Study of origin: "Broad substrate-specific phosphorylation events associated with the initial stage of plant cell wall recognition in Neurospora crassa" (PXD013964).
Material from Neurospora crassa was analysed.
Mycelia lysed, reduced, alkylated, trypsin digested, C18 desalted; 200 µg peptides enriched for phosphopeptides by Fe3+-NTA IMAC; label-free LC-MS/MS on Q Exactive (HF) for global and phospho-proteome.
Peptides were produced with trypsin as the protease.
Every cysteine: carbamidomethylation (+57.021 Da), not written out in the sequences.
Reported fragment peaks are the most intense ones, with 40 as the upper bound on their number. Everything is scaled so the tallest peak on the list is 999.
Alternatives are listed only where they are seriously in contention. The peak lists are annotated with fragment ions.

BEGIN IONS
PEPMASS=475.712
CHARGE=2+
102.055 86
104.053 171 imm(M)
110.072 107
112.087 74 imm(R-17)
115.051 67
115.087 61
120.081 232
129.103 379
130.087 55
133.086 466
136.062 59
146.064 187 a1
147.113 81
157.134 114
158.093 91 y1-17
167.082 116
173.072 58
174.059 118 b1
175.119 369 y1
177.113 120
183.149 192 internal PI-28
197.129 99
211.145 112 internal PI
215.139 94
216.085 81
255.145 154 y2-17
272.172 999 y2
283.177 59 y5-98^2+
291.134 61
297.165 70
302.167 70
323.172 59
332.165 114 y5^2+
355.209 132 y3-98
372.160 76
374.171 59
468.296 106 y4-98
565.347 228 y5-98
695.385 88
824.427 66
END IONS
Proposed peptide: [Acetyl]-MNPIT[Phospho]PR (prob. 0.99)
Monoisotopic mass: 949.4093 Da; Backbone bonds with an ion: 4 of 6; Taxon: Neurospora crassa